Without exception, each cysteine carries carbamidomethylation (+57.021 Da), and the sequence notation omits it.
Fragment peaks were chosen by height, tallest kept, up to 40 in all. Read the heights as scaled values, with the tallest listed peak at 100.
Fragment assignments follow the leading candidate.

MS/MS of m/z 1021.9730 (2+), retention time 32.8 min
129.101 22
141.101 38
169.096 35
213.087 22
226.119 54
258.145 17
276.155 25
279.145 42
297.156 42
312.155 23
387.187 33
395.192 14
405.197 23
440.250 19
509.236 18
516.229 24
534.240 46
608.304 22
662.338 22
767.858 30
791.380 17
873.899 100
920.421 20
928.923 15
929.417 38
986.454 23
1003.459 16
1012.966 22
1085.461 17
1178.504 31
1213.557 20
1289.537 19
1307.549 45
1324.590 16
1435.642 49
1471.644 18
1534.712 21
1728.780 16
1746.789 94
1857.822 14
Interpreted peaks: 276.155 (y2 +EK); 405.197 (y3 +E); 534.240 (y4 +E); 662.338 (y5 +K); 791.380 (y6 +E); 920.421 (y7 +E); 1178.504 (y9 +EE); 1307.549 (y10 +E); 1435.642 (y11 +K); 1534.712 (y12 +V); 767.858 (y12^2); 1746.789 (y14 +PD); 873.899 (y14^2); 986.454 (y16^2 +PQ); 169.096 (b2 +AP); 297.156 (b3 +Q); 509.236 (b5 +PD); 608.304 (b6 +V); 129.101 (y1-H2O); 258.145 (y2-H2O); 387.187 (y3-H2O); 516.229 (y4-H2O); 1289.537 (y10-H2O); 1728.780 (y14-H2O); 1857.822 (y15-NH3); 928.923 (y15-H2O^2); 929.417 (y15-NH3^2); 279.145 (b3-H2O); 141.101 (a2); 1012.966 (p-H2O^2); 213.087 (internal PD); 226.119 (internal PQ); 312.155 (internal PDV); 440.250 (internal PDVK)
Putative peptide: APQPDVKEEEEEKEEEK - high, 99%
Modifications: none
Error: -0.6 ppm
Matched intensity: 92%
Neutral mass: 2041.931 Da

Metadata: The sample was prepared from Homo sapiens. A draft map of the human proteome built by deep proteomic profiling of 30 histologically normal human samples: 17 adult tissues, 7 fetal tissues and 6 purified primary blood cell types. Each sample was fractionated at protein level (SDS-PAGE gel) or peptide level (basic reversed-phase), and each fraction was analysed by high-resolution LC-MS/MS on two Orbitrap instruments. Frag. method: HCD.